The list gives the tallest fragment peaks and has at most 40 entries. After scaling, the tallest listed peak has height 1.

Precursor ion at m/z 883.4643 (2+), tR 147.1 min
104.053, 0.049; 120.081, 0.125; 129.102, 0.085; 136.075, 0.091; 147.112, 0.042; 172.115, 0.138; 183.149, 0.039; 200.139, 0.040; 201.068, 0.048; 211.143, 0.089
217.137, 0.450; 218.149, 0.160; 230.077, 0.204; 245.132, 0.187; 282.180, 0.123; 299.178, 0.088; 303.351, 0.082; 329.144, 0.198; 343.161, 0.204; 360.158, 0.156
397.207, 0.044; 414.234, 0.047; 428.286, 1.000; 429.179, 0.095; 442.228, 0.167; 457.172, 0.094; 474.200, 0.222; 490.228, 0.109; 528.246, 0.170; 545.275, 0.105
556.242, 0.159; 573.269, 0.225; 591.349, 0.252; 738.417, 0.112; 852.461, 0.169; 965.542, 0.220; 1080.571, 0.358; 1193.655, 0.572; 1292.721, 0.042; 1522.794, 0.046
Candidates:
#1 MLDNVIDLNFYPLAK	99%
Modifications: none
Calculated monoisotopic mass: 1764.9120 Da
Precursor error: +1.1 ppm
Matched intensity: 89%
Bonds covered: 12 of 14
Neutral mass: 1764.914 Da
Interpreted peaks: {"147.112": "y1", "218.149": "y2", "428.286": "y4", "591.349": "y5", "738.417": "y6", "852.461": "y7", "965.542": "y8", "1080.571": "y9", "1193.655": "y10", "1292.721": "y11", "245.132": "b2", "360.158": "b3", "474.200": "b4", "573.269": "b5", "129.102": "y1-H2O", "200.139": "y2-H2O", "457.172": "b4-NH3", "556.242": "b5-NH3", "217.137": "a2", "545.275": "a5", "183.149": "int. PL-CO", "211.143": "int. PL", "230.077": "int. DN", "282.180": "int. PLA", "329.144": "int. DNV", "343.161": "int. LDN", "442.228": "int. LDNV", "490.228": "int. DLNF", "104.053": "Imm-M", "120.081": "Imm-F", "136.075": "Imm-Y"}

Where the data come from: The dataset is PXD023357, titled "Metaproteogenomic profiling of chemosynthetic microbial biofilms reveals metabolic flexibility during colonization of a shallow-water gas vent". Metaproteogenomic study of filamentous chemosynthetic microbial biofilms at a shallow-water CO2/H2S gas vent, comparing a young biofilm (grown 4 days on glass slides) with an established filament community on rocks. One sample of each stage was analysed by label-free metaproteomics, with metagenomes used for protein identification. Conditions of this sample: organism: microbial mat metagenome (Epsilon- and Gammaproteobacteria); material: filamentous microbial biofilm; setting: shallow-water marine gas vent, about 3 m depth; extract: total protein, Laemmli buffer and urea, in-gel trypsin digest; method: label-free nanoLC-MS/MS, C18, Q Exactive HF, data-dependent acquisition. Digestion enzyme: trypsin.